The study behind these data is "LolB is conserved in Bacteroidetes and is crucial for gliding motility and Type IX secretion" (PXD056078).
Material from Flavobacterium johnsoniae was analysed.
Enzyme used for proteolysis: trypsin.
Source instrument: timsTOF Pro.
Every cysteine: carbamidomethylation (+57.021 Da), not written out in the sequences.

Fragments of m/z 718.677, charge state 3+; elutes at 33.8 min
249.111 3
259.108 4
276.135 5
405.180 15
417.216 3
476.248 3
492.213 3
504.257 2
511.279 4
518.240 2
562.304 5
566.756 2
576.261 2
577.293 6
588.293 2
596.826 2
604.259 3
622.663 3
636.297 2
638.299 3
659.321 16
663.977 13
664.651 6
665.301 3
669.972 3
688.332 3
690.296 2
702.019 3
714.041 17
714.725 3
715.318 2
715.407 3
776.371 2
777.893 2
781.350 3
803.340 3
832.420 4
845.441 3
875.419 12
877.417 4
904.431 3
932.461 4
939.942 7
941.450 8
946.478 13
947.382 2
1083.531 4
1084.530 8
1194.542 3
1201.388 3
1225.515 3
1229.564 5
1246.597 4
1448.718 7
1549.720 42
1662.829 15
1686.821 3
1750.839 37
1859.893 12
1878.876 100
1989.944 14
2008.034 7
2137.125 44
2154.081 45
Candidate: FQESITMAYHTFHGVETR - 99%
Modifications: none
Molecular formula: C96H140N26O29S
Theoretical neutral mass: 2153.0000 Da
Matched intensity: 46%
Bonds covered: 11 of 17
Order not shown by the fragments: F1-Q2, T6-M7, F12-V15, T17-R18
Peak identities: 259.11 -> b2-17 | 276.14 -> b2 | 405.18 -> b3 | 492.21 -> b4 | 659.32 -> y11^2 | 688.33 -> b6-18 | 845.44 -> y7 | 875.42 -> b15^2 | 939.94 -> b16^2 | 946.48 -> y8 | 1083.53 -> y9 | 1229.56 -> y10-17 | 1246.60 -> y10 | 1549.72 -> y13 | 1662.83 -> y14 | 1878.88 -> b16 | 1989.94 -> y17-17